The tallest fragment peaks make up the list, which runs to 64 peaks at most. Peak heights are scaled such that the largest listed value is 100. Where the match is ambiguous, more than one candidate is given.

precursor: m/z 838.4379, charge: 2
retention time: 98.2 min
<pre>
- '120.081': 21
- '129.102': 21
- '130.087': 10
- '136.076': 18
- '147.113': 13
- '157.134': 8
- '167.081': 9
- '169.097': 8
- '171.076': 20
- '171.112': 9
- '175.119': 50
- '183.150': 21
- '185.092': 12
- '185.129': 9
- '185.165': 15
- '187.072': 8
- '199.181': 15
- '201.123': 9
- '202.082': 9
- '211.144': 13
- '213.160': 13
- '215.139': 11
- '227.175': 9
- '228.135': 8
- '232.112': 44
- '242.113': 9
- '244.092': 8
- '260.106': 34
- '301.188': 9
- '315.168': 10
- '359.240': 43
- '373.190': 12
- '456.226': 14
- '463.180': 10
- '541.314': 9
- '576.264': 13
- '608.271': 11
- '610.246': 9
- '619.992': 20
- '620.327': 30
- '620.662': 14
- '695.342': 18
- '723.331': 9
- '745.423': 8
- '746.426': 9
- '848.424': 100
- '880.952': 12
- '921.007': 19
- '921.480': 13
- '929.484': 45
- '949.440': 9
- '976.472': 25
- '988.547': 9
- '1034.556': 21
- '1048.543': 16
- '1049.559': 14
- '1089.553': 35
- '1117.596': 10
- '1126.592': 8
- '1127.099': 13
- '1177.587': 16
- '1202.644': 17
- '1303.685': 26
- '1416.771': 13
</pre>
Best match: C[+57.0215]VLTLLQSEEQTVR [99%]
Mods: carbamidomethylation on C1; Chemical formula: C70H122N20O25S; Backbone bonds with an ion: 6 of 13; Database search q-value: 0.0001; Protein match: tRNA (32-2'-O)-methyltransferase regulator THADA (Thada, A8C756); Location: 1722-1735; Organism: Mus musculus; Observed mass: 1674.861 Da; Order not fixed by the main ion series: C1-V2, Q7-V13
Peak identities: y(1) = 175.119 | a(2) = 232.112 | y(9) = 1089.553 | b(2) = 260.106 | y(11) = 1303.685 | y(8) = 976.472 | y(10) = 1202.644 | b(4)-H2O = 456.226 | y(12) = 1416.771 | b(3) = 373.190

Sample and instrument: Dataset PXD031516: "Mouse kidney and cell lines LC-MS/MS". This sample is of Mus musculus origin. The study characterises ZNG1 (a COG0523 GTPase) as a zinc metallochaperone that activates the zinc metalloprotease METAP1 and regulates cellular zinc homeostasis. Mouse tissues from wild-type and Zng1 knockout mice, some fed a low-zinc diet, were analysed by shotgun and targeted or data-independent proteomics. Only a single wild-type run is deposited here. Sample conditions: genotype: wild type. Protease: trypsin. Fragmentation type: HCD.